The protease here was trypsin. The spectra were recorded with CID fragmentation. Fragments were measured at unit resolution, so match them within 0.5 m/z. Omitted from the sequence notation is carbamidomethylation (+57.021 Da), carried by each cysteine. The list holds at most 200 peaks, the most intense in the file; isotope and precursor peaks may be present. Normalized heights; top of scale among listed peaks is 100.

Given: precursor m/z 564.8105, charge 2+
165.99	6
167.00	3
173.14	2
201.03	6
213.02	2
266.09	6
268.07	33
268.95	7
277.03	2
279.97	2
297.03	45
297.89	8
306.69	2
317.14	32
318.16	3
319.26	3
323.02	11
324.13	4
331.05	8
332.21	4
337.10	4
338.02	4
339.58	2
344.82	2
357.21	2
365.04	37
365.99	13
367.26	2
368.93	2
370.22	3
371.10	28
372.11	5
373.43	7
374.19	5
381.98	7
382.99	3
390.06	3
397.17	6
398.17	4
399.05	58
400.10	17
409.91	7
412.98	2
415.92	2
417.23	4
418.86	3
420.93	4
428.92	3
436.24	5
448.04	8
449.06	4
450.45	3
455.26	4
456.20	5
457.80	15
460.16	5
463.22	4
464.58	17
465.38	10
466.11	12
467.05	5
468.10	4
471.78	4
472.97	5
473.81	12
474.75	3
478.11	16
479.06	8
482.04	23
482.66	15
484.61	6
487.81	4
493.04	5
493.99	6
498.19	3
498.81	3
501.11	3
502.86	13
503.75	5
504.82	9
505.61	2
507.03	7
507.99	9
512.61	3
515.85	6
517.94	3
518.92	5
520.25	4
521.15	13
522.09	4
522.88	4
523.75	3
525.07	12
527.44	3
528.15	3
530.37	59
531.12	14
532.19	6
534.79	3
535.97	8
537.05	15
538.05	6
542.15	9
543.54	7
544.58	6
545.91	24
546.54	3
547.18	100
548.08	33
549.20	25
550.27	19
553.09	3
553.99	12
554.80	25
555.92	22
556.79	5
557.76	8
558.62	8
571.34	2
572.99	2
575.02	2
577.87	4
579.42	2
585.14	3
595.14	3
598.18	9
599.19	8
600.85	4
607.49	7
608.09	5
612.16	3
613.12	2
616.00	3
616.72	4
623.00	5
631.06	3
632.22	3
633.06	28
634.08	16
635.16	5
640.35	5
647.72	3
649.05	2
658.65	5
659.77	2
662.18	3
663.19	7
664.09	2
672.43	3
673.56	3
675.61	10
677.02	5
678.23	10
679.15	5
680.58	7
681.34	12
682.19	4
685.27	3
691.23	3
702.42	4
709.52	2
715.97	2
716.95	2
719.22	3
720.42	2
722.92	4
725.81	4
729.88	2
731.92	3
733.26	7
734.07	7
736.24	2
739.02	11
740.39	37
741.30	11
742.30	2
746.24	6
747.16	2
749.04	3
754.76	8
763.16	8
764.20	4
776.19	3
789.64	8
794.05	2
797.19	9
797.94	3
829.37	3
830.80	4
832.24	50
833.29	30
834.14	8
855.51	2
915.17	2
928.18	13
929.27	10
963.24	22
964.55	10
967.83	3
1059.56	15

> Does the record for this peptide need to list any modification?
No, none to report.

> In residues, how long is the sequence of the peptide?
It has 11 residues.

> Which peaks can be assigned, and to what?
b6-H2O at 547.18 | b9 at 832.24 | y2 at 297.03 | b6-H2O 13C at 548.08 | b9 13C at 833.29 | b10 at 963.24 | y9 at 928.18 | b5 at 466.11 | y6 at 663.19 | b2 at 201.03 | b8 at 719.22 | b7 at 662.18 | y6 13C at 664.09

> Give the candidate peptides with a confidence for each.
TVPPAVPGIMF
How sure: confident, 99%